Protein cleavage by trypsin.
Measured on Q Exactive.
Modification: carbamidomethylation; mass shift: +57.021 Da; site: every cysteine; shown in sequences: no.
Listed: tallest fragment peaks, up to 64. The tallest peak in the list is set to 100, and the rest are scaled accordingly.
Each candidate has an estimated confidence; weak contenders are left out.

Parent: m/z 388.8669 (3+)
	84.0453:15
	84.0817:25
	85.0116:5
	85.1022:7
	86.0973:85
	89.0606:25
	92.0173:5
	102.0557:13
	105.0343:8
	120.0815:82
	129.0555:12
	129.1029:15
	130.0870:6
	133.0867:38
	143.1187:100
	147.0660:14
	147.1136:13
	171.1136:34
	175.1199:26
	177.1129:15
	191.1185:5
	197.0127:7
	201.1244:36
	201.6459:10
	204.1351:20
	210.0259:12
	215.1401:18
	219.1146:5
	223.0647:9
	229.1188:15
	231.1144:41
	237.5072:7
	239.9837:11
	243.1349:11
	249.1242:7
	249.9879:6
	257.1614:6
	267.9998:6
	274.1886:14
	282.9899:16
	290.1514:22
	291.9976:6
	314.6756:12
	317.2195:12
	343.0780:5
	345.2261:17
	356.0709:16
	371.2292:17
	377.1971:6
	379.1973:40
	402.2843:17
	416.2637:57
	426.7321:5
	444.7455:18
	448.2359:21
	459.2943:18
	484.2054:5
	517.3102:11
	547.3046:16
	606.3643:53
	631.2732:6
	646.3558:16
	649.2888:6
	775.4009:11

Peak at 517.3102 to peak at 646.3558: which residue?
The separation is 129.0456, consistent with glutamate (E) at residue mass 129.0426.

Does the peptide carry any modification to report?
No modifications to list.

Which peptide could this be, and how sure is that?
1. EFLEEDVRK	99%

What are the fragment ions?
147.1136 -> y(1), 402.2843 -> y(3), 201.6459 -> y(3)²⁺, 517.3102 -> y(4), 646.3558 -> y(5), 775.4009 -> y(6), 444.7455 -> y(7)²⁺, 129.1029 -> y(1)-H2O, 130.0870 -> y(1)-NH3, 314.6756 -> y(5)-H2O²⁺, 379.1973 -> y(6)-H2O²⁺, 102.0557 -> a(1), 249.1242 -> a(2), 84.0453 -> imm. E-H2O, 84.0817 -> imm. K-NH3, 86.0973 -> imm. L/I, 120.0815 -> imm. F

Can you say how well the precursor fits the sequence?
Since the calculated m/z is 388.8680, the error works out to -2.9 ppm.

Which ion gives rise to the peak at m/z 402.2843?
m/z 402.2843 corresponds to y(3), i.e. the last 3 residues (VRK), charge 1+.

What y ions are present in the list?
y1, y3, y4, y5, y6 and y7.

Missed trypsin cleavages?
Cleavage was missed after R8, for a total of 1.